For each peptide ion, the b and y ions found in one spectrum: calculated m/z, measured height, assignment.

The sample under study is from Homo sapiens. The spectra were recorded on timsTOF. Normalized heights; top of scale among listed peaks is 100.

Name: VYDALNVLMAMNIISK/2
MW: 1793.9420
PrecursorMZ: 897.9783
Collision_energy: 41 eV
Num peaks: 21
263.14 77 b2
347.23 40 y3
378.17 61 b3
449.20 90 b4
460.31 23 y4
562.29 18 b5
574.36 52 y5
676.33 100 b6
705.40 72 y6
775.40 41 b7
776.43 33 y7
888.48 49 b8
907.47 49 y8
1019.52 55 b9
1020.56 67 y9
1090.56 39 b10
1119.63 23 y10
1221.60 27 b11
1233.67 36 y11
1346.75 65 y12
1532.82 45 y14

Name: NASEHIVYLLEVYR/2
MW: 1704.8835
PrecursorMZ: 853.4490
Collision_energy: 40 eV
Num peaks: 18
273.12 48 b3
338.18 48 y2
539.22 100 b5
566.29 45 y4
652.30 44 b6
679.38 35 y5
751.37 24 b7
792.46 55 y6
914.44 31 b8
955.52 23 y7
1027.52 23 b9
1054.59 47 y8
1167.68 24 y9
1269.65 16 b11
1304.74 44 y10
1368.72 26 b12
1433.78 30 y11
1520.81 22 y12

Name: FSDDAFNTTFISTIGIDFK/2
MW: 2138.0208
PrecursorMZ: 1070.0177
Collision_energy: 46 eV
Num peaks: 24
294.18 93 y2
409.21 32 y3
465.16 92 b4
522.29 38 y4
536.20 61 b5
579.31 98 y5
683.27 69 b6
692.40 53 y6
793.45 61 y7
797.31 28 b7
880.48 61 y8
898.36 59 b8
993.56 100 y9
999.41 66 b9
1140.63 55 y10
1146.47 34 b10
1241.68 49 y11
1259.56 35 b11
1342.73 37 y12
1346.59 59 b12
1447.64 34 b13
1456.77 61 y13
1603.84 58 y14
1617.74 40 b15

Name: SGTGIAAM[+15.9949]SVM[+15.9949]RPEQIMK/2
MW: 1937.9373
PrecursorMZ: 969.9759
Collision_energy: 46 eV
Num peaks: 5
416.21 59 b5
519.30 75 y4
705.32 100 b8
792.36 43 b9
1194.56 54 b12

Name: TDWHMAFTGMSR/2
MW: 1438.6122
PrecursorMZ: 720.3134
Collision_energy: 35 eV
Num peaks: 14
262.15 56 y2
403.16 100 b3
450.21 29 y4
540.22 64 b4
551.26 48 y5
671.26 29 b5
698.33 35 y6
742.30 45 b6
769.37 76 y7
889.37 52 b7
900.41 30 y8
1037.47 19 y9
1223.54 22 y10
1265.51 26 b11

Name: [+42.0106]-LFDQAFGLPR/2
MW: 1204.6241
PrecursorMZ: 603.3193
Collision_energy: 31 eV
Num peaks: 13
303.17 43 b2
385.26 22 y3
418.20 48 b3
442.28 72 y4
546.26 42 b4
589.35 85 y5
617.29 29 b5
660.38 43 y6
764.36 33 b6
788.44 100 y7
821.38 52 b7
903.47 87 y8
1050.54 36 y9

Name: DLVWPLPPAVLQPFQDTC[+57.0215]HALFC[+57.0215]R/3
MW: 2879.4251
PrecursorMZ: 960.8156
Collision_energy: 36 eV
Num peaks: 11
328.19 100 b3
514.27 40 b4
611.32 79 b5
724.40 28 b6
821.46 26 b7
989.55 20 b9
1079.02 18 y18++
1135.56 48 y19++
1184.09 55 y20++
1277.13 39 y21++
1353.66 27 b23++

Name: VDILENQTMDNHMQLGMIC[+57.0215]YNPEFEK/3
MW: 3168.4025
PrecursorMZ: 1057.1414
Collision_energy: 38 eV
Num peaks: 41
276.16 54 y2
328.19 72 b3
423.22 76 y3
441.27 81 b4
543.73 63 y8++
552.27 30 y4
570.31 53 b5
649.32 53 y5
684.36 65 b6
694.30 36 y11++
750.85 81 y12++
763.36 63 y6
812.41 82 b7
835.37 48 b14++
891.91 97 b15++
913.46 48 b8
920.42 39 b16++
926.43 31 y7
985.94 42 b17++
1042.48 90 b18++
1044.50 59 b9
1063.46 60 y17++
1086.46 62 y8
1122.50 52 b19++
1128.98 19 y18++
1159.53 42 b10
1179.50 81 y19++
1199.54 38 y9
1243.53 45 y20++
1261.05 62 b21++
1273.57 32 b11
1300.56 79 y21++
1330.58 28 y10
1365.08 42 y22++
1387.60 27 y11
1410.63 32 b12
1421.62 48 y23++
1447.63 100 b24++
1478.16 67 y24++
1500.69 25 y12
1535.67 23 y25++

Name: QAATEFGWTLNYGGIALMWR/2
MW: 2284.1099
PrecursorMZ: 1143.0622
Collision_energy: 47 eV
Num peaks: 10
492.24 34 y3
605.32 33 y4
648.30 45 b6
676.36 67 y5
705.32 62 b7
891.40 48 b8
903.49 59 y8
1105.53 47 b10
1293.68 23 y11
1394.72 100 y12

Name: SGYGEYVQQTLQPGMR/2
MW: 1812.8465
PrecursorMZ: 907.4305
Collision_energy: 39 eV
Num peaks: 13
363.18 45 y3
365.15 97 b4
460.23 69 y4
588.29 73 y5
657.25 52 b6
701.38 38 y6
756.32 31 b7
802.42 86 y7
930.48 49 y8
1058.54 44 y9
1320.67 100 y11
1354.63 31 b12
1451.68 32 b13

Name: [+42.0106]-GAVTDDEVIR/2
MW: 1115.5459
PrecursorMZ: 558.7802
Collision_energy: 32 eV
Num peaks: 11
270.14 33 b3
288.20 32 y2
371.19 18 b4
387.27 20 y3
516.31 22 y4
631.34 36 y5
746.37 100 y6
829.36 24 b8
847.42 61 y7
942.44 13 b9
946.48 16 y8

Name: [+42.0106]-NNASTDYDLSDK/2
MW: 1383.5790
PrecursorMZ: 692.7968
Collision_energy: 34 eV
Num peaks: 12
262.14 28 y2
271.10 100 b2
342.14 65 b3
349.17 30 y3
429.17 50 b4
462.26 45 y4
577.28 63 y5
740.35 44 y6
855.37 60 y7
956.42 41 y8
1043.45 58 y9
1114.49 30 y10

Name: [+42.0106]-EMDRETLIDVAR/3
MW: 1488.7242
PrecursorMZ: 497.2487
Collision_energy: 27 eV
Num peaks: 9
345.22 30 y3
402.66 49 b6++
418.13 43 b3
460.25 100 y4
573.34 57 y5
594.32 38 y10++
686.42 15 y6
804.32 20 b6
917.40 58 b7